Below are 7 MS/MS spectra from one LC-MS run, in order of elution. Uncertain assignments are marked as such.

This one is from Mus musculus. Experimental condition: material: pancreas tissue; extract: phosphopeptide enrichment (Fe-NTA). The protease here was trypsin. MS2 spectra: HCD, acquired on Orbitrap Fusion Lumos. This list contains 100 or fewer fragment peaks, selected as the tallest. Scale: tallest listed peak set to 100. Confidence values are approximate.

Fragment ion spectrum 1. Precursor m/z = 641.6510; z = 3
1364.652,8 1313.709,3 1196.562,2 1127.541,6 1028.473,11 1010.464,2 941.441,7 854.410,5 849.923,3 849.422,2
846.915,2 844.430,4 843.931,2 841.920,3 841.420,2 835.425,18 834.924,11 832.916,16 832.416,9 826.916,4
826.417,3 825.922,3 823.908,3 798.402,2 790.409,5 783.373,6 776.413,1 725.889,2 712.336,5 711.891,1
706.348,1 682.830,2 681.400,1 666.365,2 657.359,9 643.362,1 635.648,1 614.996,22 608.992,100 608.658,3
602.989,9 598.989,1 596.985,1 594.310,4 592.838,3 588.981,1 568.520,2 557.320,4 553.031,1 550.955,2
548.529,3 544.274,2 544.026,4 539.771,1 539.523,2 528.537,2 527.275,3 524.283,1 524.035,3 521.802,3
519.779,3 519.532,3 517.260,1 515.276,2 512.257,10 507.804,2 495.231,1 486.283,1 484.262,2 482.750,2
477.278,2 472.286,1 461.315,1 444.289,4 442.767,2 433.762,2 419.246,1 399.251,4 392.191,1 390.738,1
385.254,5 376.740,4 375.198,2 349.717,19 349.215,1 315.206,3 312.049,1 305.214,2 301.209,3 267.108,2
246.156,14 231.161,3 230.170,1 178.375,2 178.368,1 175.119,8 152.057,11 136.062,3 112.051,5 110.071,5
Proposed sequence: [TMTpro]-RPAS[Phospho]VSSAAAEHEAR (99%)
Interpreted peaks: [(175.119, "y1 +R"), (246.156, "y2 +A"), (375.198, "y3 +E"), (512.257, "y4 +H"), (712.336, "y6 +AE"), (783.373, "y7 +A"), (392.191, "y7^2"), (854.410, "y8 +A"), (941.441, "y9 +S"), (1028.473, "y10 +S"), (1127.541, "y11 +V"), (461.315, "b1 +[TMTpro]-R"), (231.161, "b1^2"), (315.206, "b3^2 +PA"), (706.348, "b11^2"), (495.231, "y4-17"), (1010.464, "y10-18"), (1196.562, "y12-98"), (1364.652, "y14-98"), (682.830, "y14-98^2"), (349.717, "b4-98^2"), (399.251, "b5-98^2"), (442.767, "b6-98^2"), (482.750, "b6-18^2"), (486.283, "b7-98^2"), (521.802, "b8-98^2"), (557.320, "b9-98^2"), (592.838, "b10-98^2"), (1313.709, "b11-98"), (657.359, "b11-98^2"), (725.889, "b12-98^2"), (790.409, "b13-98^2"), (825.922, "b14-98^2"), (608.992, "precursor-98^3"), (635.648, "precursor-18^3"), (267.108, "int(EH)"), (110.071, "imm(H)"), (305.214, "whole tag"), (826.417, "b14-98^2 M+1"), (826.916, "b14-98^2 M+2")]

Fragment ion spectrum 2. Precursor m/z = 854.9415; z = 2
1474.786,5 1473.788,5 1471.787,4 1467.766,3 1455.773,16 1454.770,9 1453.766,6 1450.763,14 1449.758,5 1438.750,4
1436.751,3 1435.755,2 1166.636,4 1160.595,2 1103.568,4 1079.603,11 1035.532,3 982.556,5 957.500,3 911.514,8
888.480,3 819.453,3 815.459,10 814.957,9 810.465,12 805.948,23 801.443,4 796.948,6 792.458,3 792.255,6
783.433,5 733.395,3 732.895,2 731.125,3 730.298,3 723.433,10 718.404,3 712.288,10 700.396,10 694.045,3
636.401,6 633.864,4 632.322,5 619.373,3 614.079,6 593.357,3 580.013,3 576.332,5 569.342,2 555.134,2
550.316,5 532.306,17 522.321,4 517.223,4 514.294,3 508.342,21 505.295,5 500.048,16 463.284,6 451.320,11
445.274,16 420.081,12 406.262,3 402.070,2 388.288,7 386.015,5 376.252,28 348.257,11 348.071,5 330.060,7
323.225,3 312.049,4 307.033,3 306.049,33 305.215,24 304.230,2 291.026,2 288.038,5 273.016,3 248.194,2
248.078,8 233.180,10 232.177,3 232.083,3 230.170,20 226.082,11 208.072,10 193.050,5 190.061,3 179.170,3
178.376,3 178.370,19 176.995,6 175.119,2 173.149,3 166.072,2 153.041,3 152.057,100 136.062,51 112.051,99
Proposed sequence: [TMTpro]-ASS[Phospho]PATSSQGK[TMTpro] (80%) / [TMTpro]-AS[Phospho]SPATSSQGK[TMTpro] (20%)
Positional isomers that this scan does not fully resolve.
Interpreted peaks, assuming the first: [(451.320, "y1 +K[TMTpro]"), (508.342, "y2 +G"), (636.401, "y3 +Q"), (723.433, "y4 +S"), (810.465, "y5 +S"), (911.514, "y6 +T"), (982.556, "y7 +A"), (1079.603, "y8 +P"), (376.252, "b1 +[TMTpro]-A"), (463.284, "b2 +S"), (619.373, "y3-17"), (792.458, "y5-18"), (445.274, "b2-18"), (532.306, "b3-98"), (700.396, "b5-98"), (801.443, "b6-98"), (888.480, "b7-98"), (1103.568, "b9-98"), (1160.595, "b10-98"), (348.257, "a1"), (805.948, "precursor-98^2"), (305.215, "whole tag")]

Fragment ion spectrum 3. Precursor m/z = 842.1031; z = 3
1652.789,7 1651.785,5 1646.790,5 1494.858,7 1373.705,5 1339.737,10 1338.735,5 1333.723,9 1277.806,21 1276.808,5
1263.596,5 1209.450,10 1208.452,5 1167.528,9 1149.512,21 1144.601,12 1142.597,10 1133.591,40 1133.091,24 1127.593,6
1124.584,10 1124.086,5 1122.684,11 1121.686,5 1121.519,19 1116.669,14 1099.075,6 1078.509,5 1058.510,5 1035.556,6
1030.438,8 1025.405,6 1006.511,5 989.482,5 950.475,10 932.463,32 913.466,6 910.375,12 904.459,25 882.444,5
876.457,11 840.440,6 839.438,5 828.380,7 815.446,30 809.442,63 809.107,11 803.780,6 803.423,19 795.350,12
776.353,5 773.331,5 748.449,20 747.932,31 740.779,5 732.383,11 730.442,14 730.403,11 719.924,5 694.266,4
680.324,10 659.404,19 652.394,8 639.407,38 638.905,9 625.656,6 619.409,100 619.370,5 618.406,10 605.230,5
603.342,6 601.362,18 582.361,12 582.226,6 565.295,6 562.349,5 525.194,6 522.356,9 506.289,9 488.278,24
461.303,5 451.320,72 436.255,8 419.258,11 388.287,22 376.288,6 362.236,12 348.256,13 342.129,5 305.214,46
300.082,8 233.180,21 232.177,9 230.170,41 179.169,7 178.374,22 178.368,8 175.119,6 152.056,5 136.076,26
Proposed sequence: [TMTpro]-GGS[Phospho]LESDGC[Carbamidomethyl]PK[TMTpro]EPAK[TMTpro] (80%) / [TMTpro]-GGSLES[Phospho]DGC[Carbamidomethyl]PK[TMTpro]EPAK[TMTpro] (20%)
Positional isomers that this scan does not fully resolve.
Interpreted peaks, assuming the first: [(451.320, "y1 +K[TMTpro]"), (522.356, "y2 +A"), (619.409, "y3 +P"), (748.449, "y4 +E"), (1277.806, "y6 +PK[TMTpro]"), (639.407, "y6^2"), (1494.858, "y8 +GC[Carbamidomethyl]"), (747.932, "y8^2"), (362.236, "b1 +[TMTpro]-G"), (419.258, "b2 +G"), (828.380, "b5 +S[Phospho]LE"), (1030.438, "b7 +SD"), (730.442, "y4-18"), (488.278, "b3-98"), (601.362, "b4-98"), (730.403, "b5-98"), (932.463, "b7-98"), (989.482, "b8-98"), (1149.512, "b9-98"), (904.459, "b12-98^2"), (809.442, "precursor-98^3"), (562.349, "int(K[TMTpro]E)"), (659.404, "int(PK[TMTpro]E)"), (305.214, "whole tag")]

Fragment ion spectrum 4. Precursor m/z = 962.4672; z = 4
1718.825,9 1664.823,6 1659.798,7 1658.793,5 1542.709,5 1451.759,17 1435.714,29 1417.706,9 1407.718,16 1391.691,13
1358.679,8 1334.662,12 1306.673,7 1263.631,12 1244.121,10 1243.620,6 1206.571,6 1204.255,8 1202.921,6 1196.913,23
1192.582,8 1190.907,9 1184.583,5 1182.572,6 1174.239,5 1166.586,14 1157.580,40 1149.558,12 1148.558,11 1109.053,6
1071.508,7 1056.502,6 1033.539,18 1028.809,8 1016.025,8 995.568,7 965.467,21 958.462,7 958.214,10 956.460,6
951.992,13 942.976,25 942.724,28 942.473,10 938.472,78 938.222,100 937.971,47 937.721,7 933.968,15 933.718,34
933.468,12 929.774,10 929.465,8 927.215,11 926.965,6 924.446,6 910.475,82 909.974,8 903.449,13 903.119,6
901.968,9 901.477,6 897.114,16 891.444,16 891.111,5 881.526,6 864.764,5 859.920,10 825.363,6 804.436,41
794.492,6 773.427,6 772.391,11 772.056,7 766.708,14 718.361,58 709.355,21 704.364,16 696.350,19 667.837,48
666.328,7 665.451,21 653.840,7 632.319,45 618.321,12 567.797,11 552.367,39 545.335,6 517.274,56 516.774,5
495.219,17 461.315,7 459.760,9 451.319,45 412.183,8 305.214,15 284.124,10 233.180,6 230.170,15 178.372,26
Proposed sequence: [TMTpro]-RTPMQDTEATPGEQT[Phospho]PDRPQSGSGGSELTK[TMTpro] (99%)
Interpreted peaks: [(451.319, "y1 +K[TMTpro]"), (552.367, "y2 +T"), (665.451, "y3 +L"), (794.492, "y4 +E"), (881.526, "y5 +S"), (995.568, "y7 +GG"), (1451.759, "y12"), (804.436, "y13^2 +R"), (910.475, "y15^2 +PD"), (1206.571, "y20^2"), (461.315, "b1 +[TMTpro]-R"), (459.760, "b5^2"), (1033.539, "b6 +D"), (517.274, "b6^2"), (567.797, "b7^2 +T"), (1263.631, "b8 +E"), (632.319, "b8^2"), (1334.662, "b9 +A"), (667.837, "b9^2"), (1435.714, "b10 +T"), (718.361, "b10^2"), (1718.825, "b13 +PGE"), (859.920, "b13^2"), (901.968, "y15-17^2"), (951.992, "y16-98^2"), (1016.025, "y17-98^2"), (1056.502, "y17-17^2"), (1109.053, "y19-98^2"), (1157.580, "y20-98^2"), (1243.620, "y22-98^2"), (1358.679, "y24-98^2"), (545.335, "b2-17"), (773.427, "b4-17"), (1417.706, "b10-18"), (709.355, "b10-18^2"), (965.467, "b15-98^2"), (1071.508, "b17-98^2"), (1149.558, "b18-98^2"), (1542.709, "b27-98^2"), (1306.673, "a9"), (1407.718, "a10"), (937.971, "precursor-98^4"), (958.214, "precursor-17^4"), (284.124, "int(PGE)"), (412.183, "int(PGEQ)"), (305.214, "whole tag"), (938.222, "precursor-98^4 M+1"), (938.472, "precursor-98^4 M+2"), (958.462, "precursor-17^4 M+1"), (1244.121, "y22-98^2 M+1")]

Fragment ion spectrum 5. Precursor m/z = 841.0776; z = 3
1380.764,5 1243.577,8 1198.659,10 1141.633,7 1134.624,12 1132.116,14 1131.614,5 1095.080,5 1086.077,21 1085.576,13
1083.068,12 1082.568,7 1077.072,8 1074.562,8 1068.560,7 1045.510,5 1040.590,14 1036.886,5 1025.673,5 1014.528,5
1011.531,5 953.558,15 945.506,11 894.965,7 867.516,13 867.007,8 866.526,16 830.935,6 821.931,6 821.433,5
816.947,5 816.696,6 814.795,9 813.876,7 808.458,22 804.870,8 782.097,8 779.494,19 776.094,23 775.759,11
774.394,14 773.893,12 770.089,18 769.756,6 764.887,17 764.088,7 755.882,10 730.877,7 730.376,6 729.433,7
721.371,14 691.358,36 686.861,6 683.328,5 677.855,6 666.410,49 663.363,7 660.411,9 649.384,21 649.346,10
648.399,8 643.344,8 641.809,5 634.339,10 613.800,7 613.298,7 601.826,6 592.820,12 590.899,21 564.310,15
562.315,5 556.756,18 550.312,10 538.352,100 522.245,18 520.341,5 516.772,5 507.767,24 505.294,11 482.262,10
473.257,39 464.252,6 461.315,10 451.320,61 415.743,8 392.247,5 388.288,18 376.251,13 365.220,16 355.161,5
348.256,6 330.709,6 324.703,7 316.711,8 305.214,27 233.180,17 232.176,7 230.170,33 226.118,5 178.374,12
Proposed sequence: [TMTpro]-RAQS[Phospho]TDS[Phospho]LGTSSSLQSK[TMTpro] (95%)
Interpreted peaks: [(451.320, "y1 +K[TMTpro]"), (538.352, "y2 +S"), (666.410, "y3 +Q"), (779.494, "y4 +L"), (866.526, "y5 +S"), (953.558, "y6 +S"), (1040.590, "y7 +S"), (1141.633, "y8 +T"), (1198.659, "y9 +G"), (461.315, "b1 +[TMTpro]-R"), (660.411, "b3 +AQ"), (330.709, "b3^2"), (522.245, "b6^2 +S[Phospho]TD"), (520.341, "y2-18"), (648.399, "y3-18"), (649.384, "y3-17"), (324.703, "y3-18^2"), (562.315, "y8-18^2"), (1380.764, "y11-98"), (729.433, "b4-98"), (365.220, "b4-98^2"), (415.743, "b5-98^2"), (945.506, "b6-98"), (473.257, "b6-98^2"), (556.756, "b7-98^2"), (613.298, "b8-98^2"), (641.809, "b9-98^2"), (305.214, "whole tag"), (613.800, "b8-98^2 M+1")]

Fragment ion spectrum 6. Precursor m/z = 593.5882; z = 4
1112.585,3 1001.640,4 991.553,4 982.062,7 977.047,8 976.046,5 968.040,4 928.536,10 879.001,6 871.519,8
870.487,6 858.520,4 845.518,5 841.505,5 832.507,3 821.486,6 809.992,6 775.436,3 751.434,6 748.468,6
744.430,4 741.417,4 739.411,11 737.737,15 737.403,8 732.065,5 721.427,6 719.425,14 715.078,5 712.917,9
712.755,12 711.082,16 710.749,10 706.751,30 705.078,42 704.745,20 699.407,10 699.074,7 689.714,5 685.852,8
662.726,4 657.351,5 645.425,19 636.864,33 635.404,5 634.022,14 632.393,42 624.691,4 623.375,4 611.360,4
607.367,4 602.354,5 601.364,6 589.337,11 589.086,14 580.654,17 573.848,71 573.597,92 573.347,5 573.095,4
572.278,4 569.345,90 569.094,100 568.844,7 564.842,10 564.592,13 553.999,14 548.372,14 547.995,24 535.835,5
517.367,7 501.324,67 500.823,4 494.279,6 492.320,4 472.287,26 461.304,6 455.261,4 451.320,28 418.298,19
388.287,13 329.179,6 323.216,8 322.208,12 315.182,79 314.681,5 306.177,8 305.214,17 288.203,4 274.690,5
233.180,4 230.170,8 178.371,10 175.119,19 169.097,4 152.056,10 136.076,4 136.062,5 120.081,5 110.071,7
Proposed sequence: [TMTpro]-LVDSLSQRS[Phospho]PK[TMTpro]PSLR (98%)
Interpreted peaks: [(175.119, "y1 +R"), (288.203, "y2 +L"), (472.287, "y4 +PS"), (1001.640, "y6 +PK[TMTpro]"), (501.324, "y6^2"), (580.654, "y12^3"), (418.298, "b1 +[TMTpro]-L"), (517.367, "b2 +V"), (632.393, "b3 +D"), (719.425, "b4 +S"), (832.507, "b5 +L"), (602.354, "b8^2 +SQR"), (685.852, "b9^2 +S[Phospho]"), (634.022, "b11^3 +PK[TMTpro]"), (455.261, "y4-17"), (492.320, "y6-18^2"), (535.835, "y7-98^2"), (721.427, "y10-98^2"), (821.486, "y12-98^2"), (879.001, "y13-98^2"), (928.536, "y14-98^2"), (636.864, "b9-98^2"), (569.094, "precursor-98^4"), (589.086, "precursor-18^4"), (589.337, "precursor-17^4"), (329.179, "int(LSQ)"), (305.214, "whole tag"), (569.345, "precursor-98^4 M+1")]

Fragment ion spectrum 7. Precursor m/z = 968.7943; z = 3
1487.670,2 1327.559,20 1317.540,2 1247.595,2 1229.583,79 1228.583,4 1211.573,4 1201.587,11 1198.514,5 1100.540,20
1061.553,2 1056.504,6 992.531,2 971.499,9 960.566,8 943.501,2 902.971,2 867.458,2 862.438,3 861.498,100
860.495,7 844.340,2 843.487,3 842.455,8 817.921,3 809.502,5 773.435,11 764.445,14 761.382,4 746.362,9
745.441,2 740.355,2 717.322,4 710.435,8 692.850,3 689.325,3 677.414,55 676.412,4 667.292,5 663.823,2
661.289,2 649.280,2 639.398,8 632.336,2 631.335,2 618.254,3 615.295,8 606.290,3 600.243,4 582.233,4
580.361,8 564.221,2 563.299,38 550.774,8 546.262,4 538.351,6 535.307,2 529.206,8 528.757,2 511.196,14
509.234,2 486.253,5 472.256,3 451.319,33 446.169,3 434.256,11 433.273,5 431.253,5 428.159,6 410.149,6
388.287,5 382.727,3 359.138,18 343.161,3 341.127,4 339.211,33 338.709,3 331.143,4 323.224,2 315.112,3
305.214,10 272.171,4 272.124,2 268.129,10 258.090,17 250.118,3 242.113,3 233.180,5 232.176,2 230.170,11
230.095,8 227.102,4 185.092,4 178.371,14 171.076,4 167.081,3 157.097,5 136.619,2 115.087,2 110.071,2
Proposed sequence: [TMTpro]-EEPLS[Phospho]EEEPC[Carbamidomethyl]TSTAVPSPEK[TMTpro] (99%)
Interpreted peaks: [(451.319, "y1 +K[TMTpro]"), (580.361, "y2 +E"), (677.414, "y3 +P"), (339.211, "y3^2"), (764.445, "y4 +S"), (382.727, "y4^2"), (861.498, "y5 +P"), (431.253, "y5^2"), (960.566, "y6 +V"), (434.256, "b1 +[TMTpro]-E"), (563.299, "b2 +E"), (773.435, "b4 +PL"), (1198.514, "b7 +S[Phospho]EE"), (1327.559, "b8 +E"), (843.487, "y5-18"), (842.455, "b5-98"), (971.499, "b6-98"), (1100.540, "b7-98"), (1229.583, "b8-98"), (535.307, "a2"), (745.441, "a4"), (157.097, "int(PS-28)"), (167.081, "int(PS-18)"), (185.092, "int(PS)"), (227.102, "int(EP)"), (230.095, "int(PC[Carbamidomethyl]-28)"), (258.090, "int(PC[Carbamidomethyl])"), (341.127, "int(PC[Carbamidomethyl]T-18)"), (359.138, "int(PC[Carbamidomethyl]T)"), (446.169, "int(PC[Carbamidomethyl]TS)"), (618.254, "int(PC[Carbamidomethyl]TSTA)"), (305.214, "whole tag")]